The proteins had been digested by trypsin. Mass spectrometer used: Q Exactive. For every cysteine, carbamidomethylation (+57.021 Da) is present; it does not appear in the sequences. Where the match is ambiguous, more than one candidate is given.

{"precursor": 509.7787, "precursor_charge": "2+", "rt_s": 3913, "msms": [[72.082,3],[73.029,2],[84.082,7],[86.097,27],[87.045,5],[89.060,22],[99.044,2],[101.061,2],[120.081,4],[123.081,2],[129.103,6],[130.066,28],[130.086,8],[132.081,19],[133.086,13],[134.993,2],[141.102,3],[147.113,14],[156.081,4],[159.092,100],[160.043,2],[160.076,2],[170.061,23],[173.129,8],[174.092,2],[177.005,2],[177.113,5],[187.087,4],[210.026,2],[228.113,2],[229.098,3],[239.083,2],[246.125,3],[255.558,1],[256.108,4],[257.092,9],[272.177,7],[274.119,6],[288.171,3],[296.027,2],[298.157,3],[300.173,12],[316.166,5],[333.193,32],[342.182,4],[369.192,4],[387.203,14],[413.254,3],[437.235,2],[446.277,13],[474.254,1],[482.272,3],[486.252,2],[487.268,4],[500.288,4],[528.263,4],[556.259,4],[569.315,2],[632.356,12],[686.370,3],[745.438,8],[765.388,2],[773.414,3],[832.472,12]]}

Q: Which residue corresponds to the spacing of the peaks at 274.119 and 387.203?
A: The gap is 113.084, which matches leucine or isoleucine (L/I), residue mass 113.084.

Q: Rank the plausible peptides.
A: WSIWLWK, probability 99%

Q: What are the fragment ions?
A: 84.082 [immonium K-NH3], 86.097 [immonium L/I], 129.103 [y1-H2O], 130.086 [y1-NH3], 147.113 [y1], 159.092 [immonium W], 246.125 [a2], 256.108 [b2-H2O], 272.177 [internal IW-CO], 274.119 [b2], 300.173 [internal IW], 316.166 [y2-NH3], 333.193 [y2], 369.192 [b3-H2O], 387.203 [b3], 413.254 [internal IWL], 446.277 [y3], 486.252 [internal WLW], 500.288 [internal SIWL], 632.356 [y4], 686.370 [b5], 745.438 [y5], 832.472 [y6]

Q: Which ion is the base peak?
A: The peak at m/z 159.092 is the ion immonium W, which here means the immonium ion of tryptophan.